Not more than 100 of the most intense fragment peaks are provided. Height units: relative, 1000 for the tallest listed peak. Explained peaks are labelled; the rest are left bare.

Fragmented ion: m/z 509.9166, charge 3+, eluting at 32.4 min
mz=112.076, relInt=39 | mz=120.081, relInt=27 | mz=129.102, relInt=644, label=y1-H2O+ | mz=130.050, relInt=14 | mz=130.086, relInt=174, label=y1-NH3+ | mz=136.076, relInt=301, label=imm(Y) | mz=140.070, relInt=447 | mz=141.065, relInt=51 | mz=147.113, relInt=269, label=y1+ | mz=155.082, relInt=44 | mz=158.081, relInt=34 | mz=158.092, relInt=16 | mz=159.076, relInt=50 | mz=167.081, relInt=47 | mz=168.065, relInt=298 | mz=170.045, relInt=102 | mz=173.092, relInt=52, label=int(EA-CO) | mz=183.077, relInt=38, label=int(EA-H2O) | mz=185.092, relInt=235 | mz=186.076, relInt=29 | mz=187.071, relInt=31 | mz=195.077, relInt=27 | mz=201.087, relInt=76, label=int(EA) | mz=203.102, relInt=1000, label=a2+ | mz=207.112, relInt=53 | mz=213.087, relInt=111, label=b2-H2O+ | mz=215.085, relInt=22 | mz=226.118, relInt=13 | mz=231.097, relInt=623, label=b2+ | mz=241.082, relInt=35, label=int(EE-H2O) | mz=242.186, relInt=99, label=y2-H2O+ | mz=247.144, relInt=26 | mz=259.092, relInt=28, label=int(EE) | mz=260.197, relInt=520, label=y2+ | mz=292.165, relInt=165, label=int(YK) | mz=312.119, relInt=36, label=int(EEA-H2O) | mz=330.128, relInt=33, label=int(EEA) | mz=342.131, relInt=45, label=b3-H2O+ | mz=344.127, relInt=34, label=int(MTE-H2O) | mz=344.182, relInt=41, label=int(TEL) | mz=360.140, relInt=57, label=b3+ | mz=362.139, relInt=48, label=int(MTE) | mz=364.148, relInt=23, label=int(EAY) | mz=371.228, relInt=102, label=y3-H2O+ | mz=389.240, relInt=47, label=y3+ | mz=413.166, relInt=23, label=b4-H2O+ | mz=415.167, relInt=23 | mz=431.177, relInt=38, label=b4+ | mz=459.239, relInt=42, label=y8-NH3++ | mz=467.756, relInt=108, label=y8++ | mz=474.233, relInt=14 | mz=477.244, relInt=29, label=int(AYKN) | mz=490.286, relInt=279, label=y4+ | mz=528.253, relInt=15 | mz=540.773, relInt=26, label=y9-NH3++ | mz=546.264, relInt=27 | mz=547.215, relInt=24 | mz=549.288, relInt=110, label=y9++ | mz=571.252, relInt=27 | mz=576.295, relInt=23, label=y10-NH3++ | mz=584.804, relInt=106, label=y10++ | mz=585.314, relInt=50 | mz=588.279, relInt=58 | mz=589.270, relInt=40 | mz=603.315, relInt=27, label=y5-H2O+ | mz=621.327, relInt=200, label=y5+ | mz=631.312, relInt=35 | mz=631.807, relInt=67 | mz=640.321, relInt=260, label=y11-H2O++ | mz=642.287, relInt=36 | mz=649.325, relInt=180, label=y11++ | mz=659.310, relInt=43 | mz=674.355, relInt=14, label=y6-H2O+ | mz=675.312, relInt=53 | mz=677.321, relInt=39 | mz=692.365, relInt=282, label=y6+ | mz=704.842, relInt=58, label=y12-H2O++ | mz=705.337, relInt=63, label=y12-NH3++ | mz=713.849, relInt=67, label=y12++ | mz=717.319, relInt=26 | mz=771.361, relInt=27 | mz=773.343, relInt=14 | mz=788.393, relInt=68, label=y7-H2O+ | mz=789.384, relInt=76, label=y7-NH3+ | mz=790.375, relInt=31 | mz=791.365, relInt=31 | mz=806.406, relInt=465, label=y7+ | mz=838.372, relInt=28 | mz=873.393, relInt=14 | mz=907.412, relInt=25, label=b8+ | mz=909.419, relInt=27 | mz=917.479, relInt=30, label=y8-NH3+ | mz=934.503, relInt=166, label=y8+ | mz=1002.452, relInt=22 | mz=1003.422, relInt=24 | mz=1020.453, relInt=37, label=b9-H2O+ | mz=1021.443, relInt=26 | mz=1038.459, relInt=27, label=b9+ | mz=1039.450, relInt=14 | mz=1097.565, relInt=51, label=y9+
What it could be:
- TEEAYKNAMTELK | 0.99
Molecular formula: C65H106N16O24S | Theoretical neutral mass: 1526.7287 Da | Precursor mass error: -0.5 ppm | Explained intensity: 75% | Cleavages seen: 12 of 12 | Source protein: Ceramide transfer protein (CERT1, Q9Y5P4) | Position in protein: 287-299 | Protein's organism: Homo sapiens | Stretches of unproven order: none

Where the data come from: Sample species: Homo sapiens. Cleavage enzyme: trypsin. Frag. method: HCD.